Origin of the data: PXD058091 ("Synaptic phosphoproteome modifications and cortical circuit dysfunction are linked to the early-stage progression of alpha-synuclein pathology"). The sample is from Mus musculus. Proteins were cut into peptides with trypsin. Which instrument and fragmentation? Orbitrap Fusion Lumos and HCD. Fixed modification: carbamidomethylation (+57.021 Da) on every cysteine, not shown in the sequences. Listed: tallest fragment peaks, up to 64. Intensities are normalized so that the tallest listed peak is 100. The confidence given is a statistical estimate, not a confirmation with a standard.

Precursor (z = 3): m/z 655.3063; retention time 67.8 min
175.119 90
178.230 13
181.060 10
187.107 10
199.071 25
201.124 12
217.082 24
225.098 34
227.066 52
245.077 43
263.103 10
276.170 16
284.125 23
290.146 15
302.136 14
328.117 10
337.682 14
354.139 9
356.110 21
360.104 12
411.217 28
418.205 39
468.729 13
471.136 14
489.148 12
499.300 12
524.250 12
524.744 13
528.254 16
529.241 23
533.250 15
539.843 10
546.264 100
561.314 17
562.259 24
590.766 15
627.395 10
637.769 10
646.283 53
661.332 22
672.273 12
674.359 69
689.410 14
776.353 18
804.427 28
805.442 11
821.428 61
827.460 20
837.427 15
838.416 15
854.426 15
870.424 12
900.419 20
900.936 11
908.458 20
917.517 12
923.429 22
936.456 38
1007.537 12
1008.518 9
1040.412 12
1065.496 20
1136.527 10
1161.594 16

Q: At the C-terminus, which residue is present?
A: Arginine, written R.

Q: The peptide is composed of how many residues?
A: Residues: 16.

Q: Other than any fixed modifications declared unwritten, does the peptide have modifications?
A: No, none.

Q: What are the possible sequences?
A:
1) SHENGFMEDLDKTWVR: confident, 99%

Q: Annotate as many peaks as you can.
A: 175.119 = y1 | 225.098 = b2 | 263.103 = b5++ | 354.139 = b3 | 561.314 = y4 | 672.273 = b6 | 689.410 = y5 | 804.427 = y6 | 917.517 = y7 | 1161.594 = y9

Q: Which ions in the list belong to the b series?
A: b2, b3, b5 and b6.

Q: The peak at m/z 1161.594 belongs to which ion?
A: m/z 1161.594 is y9: the last 9 residues (EDLDKTWVR), charge 1+.

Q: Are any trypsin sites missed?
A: The enzyme failed to cut after K12, giving a count of 1.